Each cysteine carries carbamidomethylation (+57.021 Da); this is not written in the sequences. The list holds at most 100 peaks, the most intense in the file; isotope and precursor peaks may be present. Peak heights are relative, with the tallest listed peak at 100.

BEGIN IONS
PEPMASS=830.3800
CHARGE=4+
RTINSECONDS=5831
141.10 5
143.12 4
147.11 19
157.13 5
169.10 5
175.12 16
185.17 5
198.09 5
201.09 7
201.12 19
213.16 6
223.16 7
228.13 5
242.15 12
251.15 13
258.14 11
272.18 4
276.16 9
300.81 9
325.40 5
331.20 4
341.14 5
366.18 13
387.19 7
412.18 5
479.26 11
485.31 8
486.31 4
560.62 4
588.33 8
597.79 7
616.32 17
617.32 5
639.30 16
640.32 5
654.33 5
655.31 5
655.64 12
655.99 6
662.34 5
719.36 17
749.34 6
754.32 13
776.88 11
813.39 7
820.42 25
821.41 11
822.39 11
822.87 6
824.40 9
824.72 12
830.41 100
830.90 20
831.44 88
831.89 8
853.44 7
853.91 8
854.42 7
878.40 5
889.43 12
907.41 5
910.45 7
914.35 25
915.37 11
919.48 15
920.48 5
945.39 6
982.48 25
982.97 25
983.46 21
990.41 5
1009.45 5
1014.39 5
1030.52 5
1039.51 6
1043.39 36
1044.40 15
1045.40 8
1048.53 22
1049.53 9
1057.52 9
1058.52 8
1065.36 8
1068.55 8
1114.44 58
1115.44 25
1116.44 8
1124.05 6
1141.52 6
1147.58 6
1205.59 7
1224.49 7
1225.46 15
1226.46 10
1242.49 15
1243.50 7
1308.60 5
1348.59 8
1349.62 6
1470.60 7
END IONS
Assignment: HIDIHPENTHILDGNAADLQAECDSFEEK (99%)
Modified residues: only the fixed ones; Theoretical neutral mass: 3317.4895 Da; Matched intensity: 45%; Stretches of unproven order: H1-I2, P6-T9, L12-N15, S25-E27
Annotated peaks:
ion	m/z
y1	147.11
internal AE	201.09
a2	223.16
internal LQ	242.15
b2	251.15
y2-H2O	258.14
y2	276.16
internal PEN	341.14
b3	366.18
y3-H2O	387.19
b4	479.26
a5	588.33
b10^2	597.79
b5	616.32
b5 isotope	617.32
y5	639.30
b11^2	654.33
b18^3	655.31
b18^3 isotope	655.64
y6	754.32
b7-H2O	824.40
b15^2	853.91
b16^2	889.43
y7	914.35
b18^2	982.48
b18^2 isotope	982.97
b9-H2O	1039.51
y8	1043.39
y8 isotope	1044.40
y8 2nd isotope	1045.40
b9	1057.52
b9 isotope	1058.52
y9	1114.44
y9 isotope	1115.44
y9 2nd isotope	1116.44
y10-H2O	1224.49
y10-NH3	1225.46
y10-NH3 isotope	1226.46
y10	1242.49
y10 isotope	1243.50
y12	1470.60

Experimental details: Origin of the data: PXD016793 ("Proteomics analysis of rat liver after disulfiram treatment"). The sample was prepared from Rattus norvegicus. Conditions of this sample: strain: Sprague-Dawley; material: liver; treatment: disulfiram; dose: 100 mg/kg body weight; medium: standard diet; time: 12 weeks. enzyme=trypsin. The mass spectrometer used was Q Exactive, with HCD as the fragmentation method.